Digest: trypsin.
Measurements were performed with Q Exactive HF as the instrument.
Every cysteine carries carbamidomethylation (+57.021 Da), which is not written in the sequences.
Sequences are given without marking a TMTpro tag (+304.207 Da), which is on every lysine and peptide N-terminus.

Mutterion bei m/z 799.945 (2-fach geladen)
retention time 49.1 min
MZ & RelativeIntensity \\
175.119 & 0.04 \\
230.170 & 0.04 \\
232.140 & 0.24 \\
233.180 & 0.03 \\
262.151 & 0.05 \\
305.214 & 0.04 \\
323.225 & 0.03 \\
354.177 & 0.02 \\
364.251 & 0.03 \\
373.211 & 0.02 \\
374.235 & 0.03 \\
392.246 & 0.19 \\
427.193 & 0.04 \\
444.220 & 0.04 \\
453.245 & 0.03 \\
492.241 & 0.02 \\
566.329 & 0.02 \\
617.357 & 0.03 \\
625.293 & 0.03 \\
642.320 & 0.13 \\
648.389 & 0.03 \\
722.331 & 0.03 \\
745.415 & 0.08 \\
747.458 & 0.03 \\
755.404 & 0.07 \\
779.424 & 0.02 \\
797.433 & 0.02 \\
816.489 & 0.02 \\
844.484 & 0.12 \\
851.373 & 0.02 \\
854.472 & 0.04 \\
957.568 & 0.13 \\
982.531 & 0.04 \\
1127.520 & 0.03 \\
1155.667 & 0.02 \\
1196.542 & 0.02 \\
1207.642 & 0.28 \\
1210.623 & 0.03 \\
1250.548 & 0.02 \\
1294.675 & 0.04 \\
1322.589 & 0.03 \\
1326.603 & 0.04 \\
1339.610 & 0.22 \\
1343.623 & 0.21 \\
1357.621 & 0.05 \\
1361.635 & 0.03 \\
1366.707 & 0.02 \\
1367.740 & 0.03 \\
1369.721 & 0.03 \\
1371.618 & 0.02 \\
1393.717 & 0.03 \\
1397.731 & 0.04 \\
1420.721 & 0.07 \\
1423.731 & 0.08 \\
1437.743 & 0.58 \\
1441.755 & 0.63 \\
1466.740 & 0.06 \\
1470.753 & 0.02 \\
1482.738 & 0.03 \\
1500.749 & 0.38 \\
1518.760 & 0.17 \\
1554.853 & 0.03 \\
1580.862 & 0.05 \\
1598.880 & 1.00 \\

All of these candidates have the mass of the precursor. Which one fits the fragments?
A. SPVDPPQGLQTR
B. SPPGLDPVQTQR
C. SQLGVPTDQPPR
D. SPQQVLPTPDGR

Candidate D: SPQQVLPTPDGR. Matching b and y ions: 3 for A, 3 for B, 3 for C and 15 for D.

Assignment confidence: 0.99
Assigned peaks: 1598.880 precursor | 1207.642 y11 | 232.140 y2 | 392.246 b1 | 957.568 b6 | 642.320 y6 | 844.484 b5 | 745.415 b4 | 755.404 y7 | 305.214 whole tag | 982.531 y9 | 854.472 y8 | 175.119 y1 | 427.193 y4-NH3 | 444.220 y4 | 364.251 a1 | 1367.740 b10 | 617.357 b3 | 453.245 PQQV internal | 625.293 y6-NH3 | 354.177 PQQ internal | 1155.667 b8 | 566.329 PQQVL internal | 816.489 a5